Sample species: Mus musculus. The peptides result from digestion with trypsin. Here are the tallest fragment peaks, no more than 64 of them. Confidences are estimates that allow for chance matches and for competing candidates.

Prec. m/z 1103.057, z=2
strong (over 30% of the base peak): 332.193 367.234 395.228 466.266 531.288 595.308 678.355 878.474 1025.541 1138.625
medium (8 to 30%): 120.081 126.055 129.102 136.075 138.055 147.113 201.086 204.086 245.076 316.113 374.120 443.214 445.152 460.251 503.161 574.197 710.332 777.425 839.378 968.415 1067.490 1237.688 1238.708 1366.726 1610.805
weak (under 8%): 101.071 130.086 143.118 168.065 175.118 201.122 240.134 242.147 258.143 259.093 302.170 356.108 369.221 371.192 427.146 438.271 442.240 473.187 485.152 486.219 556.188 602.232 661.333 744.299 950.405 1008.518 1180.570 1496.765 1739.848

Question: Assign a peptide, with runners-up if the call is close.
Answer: (pyro)-QLGLAEDEEVLFTVFAQGQK
Assignment confidence: very strong, 99%

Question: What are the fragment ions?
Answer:
* 395.23 = b4
* 466.27 = b5
* 367.23 = a4
* 678.36 = y6
* 1025.54 = y9
* 1138.63 = y10
* 595.31 = b6
* 878.47 = y8
* 531.29 = y5
* 332.19 = y3
* 777.43 = y7
* 968.42 = b9
* 460.25 = y4
* 1237.69 = y11
* 839.38 = b8
* 710.33 = b7
* 201.09 = int(AE)
* 503.16 = int(EDEE)
* 374.12 = int(EDE)
* 1366.73 = y12
* 1067.49 = b10
* 1610.81 = y14
* 120.08 = immonium F
* 129.10 = y1-H2O
* 147.11 = y1
* 245.08 = int(ED)
* 316.11 = int(AED)
* 442.24 = y4-H2O
* 661.33 = y6-NH3
* 1739.85 = y15
* 356.11 = int(EDE-H2O)
* 130.09 = y1-NH3
* 473.19 = int(DEEV)
* 950.41 = b9-H2O
* 1180.57 = b11
* 438.27 = a5
* 259.09 = int(EE)
* 1008.52 = y9-NH3
* 242.15 = int(GLA)
* 258.14 = y2-NH3
* 201.12 = int(TV)
* 371.19 = int(GLAE)
* 101.07 = immonium Q

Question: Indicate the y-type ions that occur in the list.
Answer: y1, y3, y4, y5, y6, y7, y8, y9, y10, y11, y12, y14 and y15.

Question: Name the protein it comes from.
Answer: Plexin-A1 (Plxna1, P70206), residues 325 to 344.

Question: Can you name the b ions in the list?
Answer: b4, b5, b6, b7, b8, b9, b10 and b11.